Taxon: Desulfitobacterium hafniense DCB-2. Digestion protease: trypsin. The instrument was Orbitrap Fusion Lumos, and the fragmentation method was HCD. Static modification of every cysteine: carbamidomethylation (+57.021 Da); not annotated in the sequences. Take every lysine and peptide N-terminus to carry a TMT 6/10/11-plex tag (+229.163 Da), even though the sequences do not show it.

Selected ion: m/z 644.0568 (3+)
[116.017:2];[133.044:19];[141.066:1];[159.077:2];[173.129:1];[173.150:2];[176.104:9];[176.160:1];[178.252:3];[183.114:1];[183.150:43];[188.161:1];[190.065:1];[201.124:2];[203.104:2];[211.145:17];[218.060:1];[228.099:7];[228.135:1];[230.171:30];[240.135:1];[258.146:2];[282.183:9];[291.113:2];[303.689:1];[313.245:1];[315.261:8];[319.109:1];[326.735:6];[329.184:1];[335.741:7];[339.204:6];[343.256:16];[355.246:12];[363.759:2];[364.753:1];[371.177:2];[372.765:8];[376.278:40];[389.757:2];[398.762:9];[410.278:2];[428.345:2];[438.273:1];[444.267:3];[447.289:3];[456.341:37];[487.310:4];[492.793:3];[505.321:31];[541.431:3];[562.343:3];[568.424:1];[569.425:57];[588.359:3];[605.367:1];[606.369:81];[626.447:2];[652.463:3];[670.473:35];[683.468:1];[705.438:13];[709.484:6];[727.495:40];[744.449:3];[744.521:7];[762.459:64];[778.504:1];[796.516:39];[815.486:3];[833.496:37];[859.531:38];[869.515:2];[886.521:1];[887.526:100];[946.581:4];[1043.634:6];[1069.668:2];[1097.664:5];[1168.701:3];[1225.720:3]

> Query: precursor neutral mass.
M = (m/z − 1.00728) × 3 = 1929.149 Da.

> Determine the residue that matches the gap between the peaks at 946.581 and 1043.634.
For a gap of 97.053, the match is proline (P), with residue mass 97.053.

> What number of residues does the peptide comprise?
14 amino acid residues.

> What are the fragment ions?
133.044 [imm. C(cam)] | 141.066 [internal-TG-H2O] | 159.077 [internal-TG] | 173.129 [internal-VT-CO] | 183.114 [internal-VT-H2O] | 183.150 [internal-PL-CO] | 190.065 [internal-GC-CO] | 201.124 [internal-VT] | 211.145 [internal-PL] | 218.060 [internal-GC] | 228.135 [internal-AGV] | 230.171 [tag ion] | 240.135 [internal-GVT-H2O] | 258.146 [internal-GVT] | 282.183 [internal-PLA] | 303.689 [y3++] | 315.261 [a1+] | 319.109 [internal-TGC] | 329.184 [internal-AGVT] | 339.204 [internal-PLAG] | 343.256 [b1+] | 371.177 [internal-CPL] | 376.278 [y1+] | 428.345 [a2+] | 438.273 [internal-PLAGV] | 456.341 [b2+] | 487.310 [y2-H2O+] | 505.321 [y2+] | 541.431 [a3+] | 569.425 [b3+] | 588.359 [y3-H2O+] | 606.369 [y3+] | 652.463 [b4-H2O+] | 670.473 [b4+] | 705.438 [y4+] | 709.484 [b5-H2O+] | 727.495 [b5+] | 744.449 [y5-H2O+] | 762.459 [y5+] | 815.486 [y6-H2O+] | 833.496 [y6+] | 859.531 [a6+] | 869.515 [b6-H2O+] | 887.526 [b6+] | 946.581 [y7+] | 1043.634 [y8+] | 1069.668 [a8+] | 1097.664 [b8+] | 1168.701 [b9+] | 1225.720 [b10+]

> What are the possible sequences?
{"ILITGCPLAGVTEK": 0.99}

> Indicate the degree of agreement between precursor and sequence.
Calculated m/z: 644.0531; error: +5.7 ppm.